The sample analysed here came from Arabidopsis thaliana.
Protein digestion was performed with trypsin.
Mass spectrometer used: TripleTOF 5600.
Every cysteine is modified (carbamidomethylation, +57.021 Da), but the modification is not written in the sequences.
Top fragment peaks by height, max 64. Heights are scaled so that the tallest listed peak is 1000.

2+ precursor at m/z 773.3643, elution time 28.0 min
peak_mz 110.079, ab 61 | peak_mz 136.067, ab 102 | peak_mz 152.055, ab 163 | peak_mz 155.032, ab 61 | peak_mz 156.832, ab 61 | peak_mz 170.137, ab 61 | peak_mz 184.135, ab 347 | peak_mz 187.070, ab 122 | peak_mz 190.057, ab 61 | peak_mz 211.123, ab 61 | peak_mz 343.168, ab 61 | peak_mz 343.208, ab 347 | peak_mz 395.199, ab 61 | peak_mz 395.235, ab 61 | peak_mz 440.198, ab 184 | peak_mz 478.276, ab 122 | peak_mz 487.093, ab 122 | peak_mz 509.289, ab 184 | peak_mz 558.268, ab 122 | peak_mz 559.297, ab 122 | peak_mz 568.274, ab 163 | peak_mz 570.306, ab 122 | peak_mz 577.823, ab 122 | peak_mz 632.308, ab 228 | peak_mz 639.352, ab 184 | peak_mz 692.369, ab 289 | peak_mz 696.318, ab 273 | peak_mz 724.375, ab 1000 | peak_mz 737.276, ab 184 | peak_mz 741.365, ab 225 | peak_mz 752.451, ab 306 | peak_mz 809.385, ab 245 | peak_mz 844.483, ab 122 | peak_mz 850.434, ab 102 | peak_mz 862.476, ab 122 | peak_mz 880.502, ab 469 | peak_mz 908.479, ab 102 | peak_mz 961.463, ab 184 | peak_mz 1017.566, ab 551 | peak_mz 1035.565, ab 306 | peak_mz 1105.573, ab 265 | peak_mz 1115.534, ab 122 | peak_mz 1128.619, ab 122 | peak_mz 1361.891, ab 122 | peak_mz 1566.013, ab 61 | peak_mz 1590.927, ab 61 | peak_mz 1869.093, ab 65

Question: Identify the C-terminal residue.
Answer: Arginine (R).

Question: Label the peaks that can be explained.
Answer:
343.208 y3 +PAR
850.434 y7
1115.534 y9 +HQ
558.268 y9^2+
190.057 b1 +[+42.0106]-M[+15.9949]
696.318 b5
809.385 b6 +I
908.479 b7 +V
639.352 y6-H3PO4
752.451 y7-H3PO4
880.502 y8-H3PO4
961.463 y8-NH3
1017.566 y9-H3PO4
509.289 y9-H3PO4^2+
724.375 p-H3PO4^2+
741.365 p-CH4SO^2+
478.276 internal HQIV

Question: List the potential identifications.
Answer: [+42.0106]-M[+15.9949]LQHQIVQS[+79.9663]PAR
Reliability: 0.99

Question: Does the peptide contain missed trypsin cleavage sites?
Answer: It has none.